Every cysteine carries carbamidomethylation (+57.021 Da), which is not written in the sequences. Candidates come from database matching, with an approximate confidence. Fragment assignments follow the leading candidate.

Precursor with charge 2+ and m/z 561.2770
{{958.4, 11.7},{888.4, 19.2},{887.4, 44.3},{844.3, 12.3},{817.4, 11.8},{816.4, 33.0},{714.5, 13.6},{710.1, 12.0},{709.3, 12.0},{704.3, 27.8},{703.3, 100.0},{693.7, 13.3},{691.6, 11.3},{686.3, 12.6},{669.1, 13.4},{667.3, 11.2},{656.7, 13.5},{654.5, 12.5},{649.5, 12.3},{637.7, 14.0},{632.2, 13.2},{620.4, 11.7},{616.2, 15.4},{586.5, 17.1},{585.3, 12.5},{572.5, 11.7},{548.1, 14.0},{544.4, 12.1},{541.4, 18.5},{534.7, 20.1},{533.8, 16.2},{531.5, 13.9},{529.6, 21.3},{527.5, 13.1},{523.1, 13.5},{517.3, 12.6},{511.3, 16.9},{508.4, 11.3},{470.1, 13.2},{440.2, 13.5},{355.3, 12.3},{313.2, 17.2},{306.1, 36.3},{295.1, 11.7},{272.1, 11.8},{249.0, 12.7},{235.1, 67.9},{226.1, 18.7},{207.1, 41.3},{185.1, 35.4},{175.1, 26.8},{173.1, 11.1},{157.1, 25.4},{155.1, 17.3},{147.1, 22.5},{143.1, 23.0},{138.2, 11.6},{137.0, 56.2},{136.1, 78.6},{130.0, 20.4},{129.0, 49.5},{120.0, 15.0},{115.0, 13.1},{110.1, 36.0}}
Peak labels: 185.1 = y1 | 313.2 = y2 | 616.2 = y5 | 703.3 = y6 | 816.4 = y7 | 887.4 = y8 | 958.4 = y9 | 235.1 = b2 | 306.1 = b3 | 295.1 = y2-18 | 207.1 = a2 | 704.3 = y6 iso1 | 817.4 = y7 iso1 | 888.4 = y8 iso1
Top candidate: YAAISSSEQR(+10) (confident, 99%)
Calculated mass: 1120.5388 Da; Source protein: RNA polymerase II elongation factor ELL (ELL, P55199); Position in protein: 513-522; Taxon: Homo sapiens; Residues the ladder does not order: S6-E8

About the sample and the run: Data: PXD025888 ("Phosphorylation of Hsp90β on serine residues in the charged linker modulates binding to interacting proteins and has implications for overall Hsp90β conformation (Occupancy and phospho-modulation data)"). The sample comes from Homo sapiens. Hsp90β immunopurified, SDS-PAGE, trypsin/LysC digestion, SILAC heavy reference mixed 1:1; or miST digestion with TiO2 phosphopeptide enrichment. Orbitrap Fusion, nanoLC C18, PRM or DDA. What were the spectra measured on? Orbitrap Fusion. MS2 resolution: low (0.5 m/z tolerance).